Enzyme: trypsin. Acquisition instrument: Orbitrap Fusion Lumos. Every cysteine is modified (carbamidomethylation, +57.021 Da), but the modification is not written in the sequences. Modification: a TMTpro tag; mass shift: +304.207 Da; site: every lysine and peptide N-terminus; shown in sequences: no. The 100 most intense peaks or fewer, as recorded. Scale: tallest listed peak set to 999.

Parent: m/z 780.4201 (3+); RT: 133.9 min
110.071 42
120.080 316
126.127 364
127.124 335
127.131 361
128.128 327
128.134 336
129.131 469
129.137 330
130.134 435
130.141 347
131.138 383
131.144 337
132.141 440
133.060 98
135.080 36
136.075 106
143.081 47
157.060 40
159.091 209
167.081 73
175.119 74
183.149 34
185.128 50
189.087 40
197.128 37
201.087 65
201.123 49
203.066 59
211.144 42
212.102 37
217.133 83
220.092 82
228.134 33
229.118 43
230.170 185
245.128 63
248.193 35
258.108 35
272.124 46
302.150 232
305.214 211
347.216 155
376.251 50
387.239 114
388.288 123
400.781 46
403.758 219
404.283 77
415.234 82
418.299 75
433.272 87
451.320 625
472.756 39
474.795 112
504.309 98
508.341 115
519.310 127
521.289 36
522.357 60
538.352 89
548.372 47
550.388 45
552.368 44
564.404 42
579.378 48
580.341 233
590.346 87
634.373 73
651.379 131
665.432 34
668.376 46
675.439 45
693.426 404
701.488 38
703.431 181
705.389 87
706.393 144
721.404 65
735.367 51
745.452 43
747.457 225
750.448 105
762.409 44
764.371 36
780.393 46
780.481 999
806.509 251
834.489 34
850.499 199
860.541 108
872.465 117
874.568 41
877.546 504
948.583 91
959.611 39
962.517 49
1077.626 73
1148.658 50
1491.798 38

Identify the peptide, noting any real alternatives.
QFLLAAEAIDDIPFGITSN - secure

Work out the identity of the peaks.
b5 (877.546), reporter (129.131), reporter (132.141), reporter (130.134), b3 (693.426), reporter (131.138), reporter (126.127), reporter (127.131), reporter (130.141), reporter (131.144), reporter (128.134), reporter (127.124), reporter (129.137), reporter (128.128), imm. F (120.080), b4 (806.509), b2 (580.341), internal PFG (302.150), cleaved tag (305.214), b6 (948.583), b1 (433.272), internal IPFG (415.234), y2 (220.092), b7 (1077.626), y2-NH3 (203.066), y7 (735.367), b8 (1148.658), internal AAE (272.124), b11 (1491.798), a3 (665.432)

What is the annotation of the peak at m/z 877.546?
The identity of the m/z 877.546 peak is b5: the first 5 residues (QFLLA), charge 1+.

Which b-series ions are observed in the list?
b1, b2, b3, b4, b5, b6, b7, b8 and b11.

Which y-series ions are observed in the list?
y2 and y7.

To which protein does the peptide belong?
Protein disulfide-isomerase (P4hb, P09103), residues 173 to 191.